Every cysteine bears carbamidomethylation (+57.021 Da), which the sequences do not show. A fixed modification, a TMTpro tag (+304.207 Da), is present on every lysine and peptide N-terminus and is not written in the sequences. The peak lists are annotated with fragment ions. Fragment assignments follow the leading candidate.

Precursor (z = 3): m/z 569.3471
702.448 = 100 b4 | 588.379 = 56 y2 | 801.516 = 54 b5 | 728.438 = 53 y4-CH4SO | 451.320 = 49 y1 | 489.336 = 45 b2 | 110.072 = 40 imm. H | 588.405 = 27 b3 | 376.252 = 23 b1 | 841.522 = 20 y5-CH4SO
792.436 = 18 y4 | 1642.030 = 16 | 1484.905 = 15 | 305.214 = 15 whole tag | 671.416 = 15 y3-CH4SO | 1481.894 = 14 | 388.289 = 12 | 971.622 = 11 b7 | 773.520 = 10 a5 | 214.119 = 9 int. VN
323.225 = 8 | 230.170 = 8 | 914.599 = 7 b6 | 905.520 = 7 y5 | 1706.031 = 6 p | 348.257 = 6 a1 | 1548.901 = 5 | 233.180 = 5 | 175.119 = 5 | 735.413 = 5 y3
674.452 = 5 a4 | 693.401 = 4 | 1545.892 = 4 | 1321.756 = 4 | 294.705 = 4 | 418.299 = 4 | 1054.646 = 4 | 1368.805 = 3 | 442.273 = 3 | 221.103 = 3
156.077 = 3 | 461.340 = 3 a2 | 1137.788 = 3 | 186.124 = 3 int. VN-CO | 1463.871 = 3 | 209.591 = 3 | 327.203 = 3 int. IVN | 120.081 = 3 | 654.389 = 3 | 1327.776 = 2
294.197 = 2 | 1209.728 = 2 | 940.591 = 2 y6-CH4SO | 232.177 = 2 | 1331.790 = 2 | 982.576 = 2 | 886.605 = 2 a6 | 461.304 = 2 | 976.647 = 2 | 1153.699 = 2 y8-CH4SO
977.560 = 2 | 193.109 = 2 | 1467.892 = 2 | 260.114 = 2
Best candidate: AIVNVIGM(+15.99)HK, probability 99%
Formula: C64[13C]14H134N16[15N]4O19S; Theoretical neutral mass: 1705.0206 Da; Mass error: -0.7 ppm; Intensity explained: 78%; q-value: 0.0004; Source protein: Splicing factor 3B subunit 1 (SF3B1, A0A9F2R9Y6); Protein positions: 997-1006

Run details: Material from Python bivittatus was analysed. Digested with trypsin. The instrument used was Q Exactive HF-X. Fragments with a clear isotope pattern were recalculated as singly charged ions.